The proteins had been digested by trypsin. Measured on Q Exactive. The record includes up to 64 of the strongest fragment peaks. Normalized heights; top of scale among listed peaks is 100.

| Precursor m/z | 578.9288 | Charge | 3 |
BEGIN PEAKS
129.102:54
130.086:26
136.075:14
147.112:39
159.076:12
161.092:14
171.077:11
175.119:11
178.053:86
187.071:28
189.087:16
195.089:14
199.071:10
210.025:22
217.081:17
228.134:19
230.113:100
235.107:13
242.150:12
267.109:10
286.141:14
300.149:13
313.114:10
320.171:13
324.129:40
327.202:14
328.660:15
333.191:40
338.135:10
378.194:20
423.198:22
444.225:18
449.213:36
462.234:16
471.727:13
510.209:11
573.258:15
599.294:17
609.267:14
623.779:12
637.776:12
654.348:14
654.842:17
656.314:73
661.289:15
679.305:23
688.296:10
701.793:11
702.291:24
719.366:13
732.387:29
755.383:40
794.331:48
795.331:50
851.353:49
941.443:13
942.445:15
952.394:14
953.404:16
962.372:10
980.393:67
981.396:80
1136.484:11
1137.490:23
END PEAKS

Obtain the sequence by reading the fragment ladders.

The precursor ion (m/z 578.9288, charge 3+) has a neutral mass of 1733.765 Da.

From a start of water plus a proton (19.018), the y ions read from the C-terminal end:
y1 147.112: +128.094 = K
y2 333.191: +186.079 = W
y3 462.234: +129.043 = E
y4 599.294: +137.060 = H
y5 656.314: +57.020 = G
y6 755.383: +99.069 = V
y? 941.443: +186.060 = a mass that would fit W, or A + D, or E + G
Intact peptide (MH+) less the final y ion: 793.33 = a gap (residues unknown)

Reading the b ions from the N-terminus, with a proton (1.007) as the start:
b2 320.171: +319.164 = a mass that would fit R + Y
b3 449.213: +129.042 = E
b5 679.305: +230.092 = a mass that would fit E + T, or M + V
b6 794.331: +115.026 = D
b7 851.353: +57.022 = G
b8 980.393: +129.040 = E
b? 1136.484: +156.091 = a mass that would fit R, or G + V

These singly charged ions give only part of the sequence: (319.164 Da)E(230.092 Da)DGEVGHEWK.

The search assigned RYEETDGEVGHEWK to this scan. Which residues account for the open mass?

RY accounts for the 319.164 gap (calc. 319.164).
ET accounts for the 230.092 gap (calc. 230.090).
Whole peptide: calculated 1733.765 Da, measured 1733.765.

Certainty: 99%
Peak labels:
129.102 y1-H2O
130.086 y1-NH3
136.075 imm. Y
147.112 y1
159.076 int GE-CO
187.071 int GE
189.087 int TD-CO
199.071 int TD-H2O
217.081 int TD
267.109 int HE
286.141 int GEV
300.149 y4 2+
320.171 b2
324.129 int GHE
328.660 y5 2+
333.191 y2
378.194 y6 2+
423.198 int EVGH
444.225 y3-H2O
449.213 b3
462.234 y3
510.209 int GHEW
573.258 precursor-NH3 3+
599.294 y4
656.314 y5
661.289 b5-H2O
679.305 b5
701.793 b12 2+
755.383 y6
794.331 b6
795.331 b6 13C
851.353 b7
941.443 y8
942.445 y8 13C
952.394 a8
953.404 a8 13C
980.393 b8
981.396 b8 13C
1136.484 b10